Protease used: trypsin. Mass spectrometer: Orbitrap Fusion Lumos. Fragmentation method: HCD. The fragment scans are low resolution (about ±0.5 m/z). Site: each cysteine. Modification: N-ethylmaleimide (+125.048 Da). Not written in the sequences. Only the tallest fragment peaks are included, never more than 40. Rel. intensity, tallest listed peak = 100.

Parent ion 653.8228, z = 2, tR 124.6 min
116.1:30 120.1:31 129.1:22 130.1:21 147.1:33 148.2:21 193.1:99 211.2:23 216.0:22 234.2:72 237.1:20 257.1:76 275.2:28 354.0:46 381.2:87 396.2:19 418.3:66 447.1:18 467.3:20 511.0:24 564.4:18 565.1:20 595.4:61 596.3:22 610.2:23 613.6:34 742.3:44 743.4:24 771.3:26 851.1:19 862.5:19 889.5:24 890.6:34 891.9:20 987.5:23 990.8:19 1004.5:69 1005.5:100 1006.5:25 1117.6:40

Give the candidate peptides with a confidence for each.
(+42.01)-M(+15.99)LDFFTIFSK - 99%

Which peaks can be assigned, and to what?
immonium F (120.1), y1-H2O (129.1), y1 (147.1), y2 (234.2), a2 (275.2), y3 (381.2), b3 (418.3), b4 (565.1), y5 (595.4), y5 isotope (596.3), y6 (742.3), y6 isotope (743.4), y7 (889.5), y8-NH3 (987.5), y8 (1004.5), y9 (1117.6)

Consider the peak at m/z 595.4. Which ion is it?
The ion y5 accounts for m/z 595.4: the last 5 residues (TIFSK), charge 1+.

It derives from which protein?
Signal recognition particle receptor subunit alpha (SRPRA, P08240, Homo sapiens), residues 1 to 10 (other genes whose proteins hold it: 1).

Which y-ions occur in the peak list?
y1, y2, y3, y5, y6, y7, y8 and y9.

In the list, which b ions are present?
b3 and b4.